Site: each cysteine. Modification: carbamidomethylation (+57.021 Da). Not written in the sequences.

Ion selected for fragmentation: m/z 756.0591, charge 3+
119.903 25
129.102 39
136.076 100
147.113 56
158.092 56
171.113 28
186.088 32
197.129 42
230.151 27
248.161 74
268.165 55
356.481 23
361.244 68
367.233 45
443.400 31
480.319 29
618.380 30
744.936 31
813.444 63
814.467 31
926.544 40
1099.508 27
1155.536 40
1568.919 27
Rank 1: IPVAVFEGINAGDSDYSAVITK
ID confidence: highly likely, 90%
Close rivals: -
PTMs: none; Elemental formula: C102H160N24O34; Mass error: +1.1 ppm; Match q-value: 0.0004; Source protein: ABC-type transporter, periplasmic component: HAAT family (livK1, Q0K8G3); Residues: 192-213; Organism: Cupriavidus necator; Neutral mass: 2265.155 Da; Stretches of unproven order: I1-V5, F6-G8, N10-A11, G12-Y16, S17-V19
Fragment matches:
147.113 y_1
248.161 y_2
361.244 y_3
618.380 y_6
1155.536 y_11
480.319 b_5
813.444 b_8
926.544 b_9
129.102 y_1-H2O
230.151 y_2-H2O
158.092 internal NA-CO
171.113 internal VA
186.088 internal NA
197.129 internal PV
268.165 internal PVA
367.233 internal PVAV
136.076 imm. Y

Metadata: The sample comes from Cupriavidus necator H16. Sample details: strain: Re2058/pCB113 (derived from H16); material: promoter pull-down eluate from crude protein extract; medium: mineral salts medium with canola oil and urea; treatment: promoter DNA pull-down. Protein digestion was performed with trypsin. Instrument of acquisition: Q Exactive HF. Peaks come from MaxQuant's processed lists, in which most multiply charged fragments are given as 1+.